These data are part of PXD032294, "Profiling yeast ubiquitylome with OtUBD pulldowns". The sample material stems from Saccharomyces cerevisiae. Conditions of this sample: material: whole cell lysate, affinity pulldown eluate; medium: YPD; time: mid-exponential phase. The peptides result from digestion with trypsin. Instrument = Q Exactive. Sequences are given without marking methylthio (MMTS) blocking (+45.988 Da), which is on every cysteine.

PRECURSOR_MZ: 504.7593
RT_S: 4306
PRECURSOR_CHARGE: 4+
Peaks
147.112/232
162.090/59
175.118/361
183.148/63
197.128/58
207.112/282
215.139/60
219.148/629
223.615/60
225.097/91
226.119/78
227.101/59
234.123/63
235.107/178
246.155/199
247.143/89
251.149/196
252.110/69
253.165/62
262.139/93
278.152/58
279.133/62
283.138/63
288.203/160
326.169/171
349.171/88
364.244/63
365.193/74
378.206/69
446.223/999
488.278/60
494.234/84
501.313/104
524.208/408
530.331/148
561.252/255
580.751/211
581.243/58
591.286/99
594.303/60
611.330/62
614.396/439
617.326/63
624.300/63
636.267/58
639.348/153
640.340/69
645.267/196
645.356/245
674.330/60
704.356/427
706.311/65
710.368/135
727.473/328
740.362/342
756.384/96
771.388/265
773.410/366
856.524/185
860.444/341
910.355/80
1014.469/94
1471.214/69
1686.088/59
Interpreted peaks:
| m/z | ion |
|---|---|
| 147.112 | y1 +K |
| 501.313 | y4 +RPT |
| 614.396 | y5 +I |
| 727.473 | y6 +I |
| 364.244 | y6²⁺ |
| 856.524 | y7 +E |
| 225.097 | b2 +HS |
| 524.208 | b9²⁺ |
| 580.751 | b10²⁺ +L |
| 645.267 | b11²⁺ +E |
| 636.267 | b11-H2O²⁺ |
First choice: HSESGRYDDLEIIRPTK (confidence 0.90)
Modified residues: none
Elemental formula: C86H138N26O30
Calculated mass: 2015.0072 Da
Precursor error: +0.4 ppm
Explained intensity: 22%
Bonds covered: 7 of 16
Source protein: ADIPOR-like receptor IZH3 (IZH3, Q07959)
Neutral mass: 2015.008 Da
Residues the ladder does not order: H1-S2, E3-D9, R14-T16